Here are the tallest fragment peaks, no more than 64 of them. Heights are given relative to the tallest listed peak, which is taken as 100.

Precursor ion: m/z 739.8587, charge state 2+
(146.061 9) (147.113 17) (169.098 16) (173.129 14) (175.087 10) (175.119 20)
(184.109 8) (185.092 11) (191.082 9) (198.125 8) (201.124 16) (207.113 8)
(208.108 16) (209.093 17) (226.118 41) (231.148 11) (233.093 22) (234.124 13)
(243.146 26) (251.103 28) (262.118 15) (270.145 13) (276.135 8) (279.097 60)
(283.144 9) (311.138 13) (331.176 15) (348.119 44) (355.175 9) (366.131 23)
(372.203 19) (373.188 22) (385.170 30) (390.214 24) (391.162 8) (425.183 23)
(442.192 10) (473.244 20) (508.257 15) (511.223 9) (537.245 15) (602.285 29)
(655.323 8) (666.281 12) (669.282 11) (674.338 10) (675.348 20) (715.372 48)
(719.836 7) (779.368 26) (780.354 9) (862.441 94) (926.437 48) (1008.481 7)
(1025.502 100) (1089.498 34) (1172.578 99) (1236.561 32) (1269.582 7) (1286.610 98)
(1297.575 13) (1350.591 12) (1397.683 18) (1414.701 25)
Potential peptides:
#1 KNFYFLEM(ox)NTR: 0.99
Mods: oxidation on M8 | Elemental formula: C67H99N17O19S | Backbone bonds with an ion: 10 of 10 | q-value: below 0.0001 | Protein match: Propionyl-CoA carboxylase alpha chain, mitochondrial (PCCA, P05165) | Protein positions: 343-353 | Taxon: Homo sapiens
Fragment assignments: 175.119 y1, 537.245 y4, 666.281 y5, 779.368 y6, 926.437 y7, 1236.561 y9, 1350.591 y10, 243.146 b2, 390.214 b3, 1089.498 b8, 602.285 b9(2+), 473.244 y4-CH4SO, 715.372 y6-CH4SO, 862.441 y7-CH4SO, 1025.502 y8-CH4SO, 226.118 b2-NH3, 372.203 b3-H2O, 373.188 b3-NH3, 1286.610 b10-H2O, 425.183 NFY internal

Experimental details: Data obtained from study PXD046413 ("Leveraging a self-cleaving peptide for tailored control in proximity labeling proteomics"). Derived from Homo sapiens. Cleavage enzyme: trypsin. Data were collected on Q Exactive HF. Processing: isotope clusters collapsed and converted to charge 1; other peaks left as measured.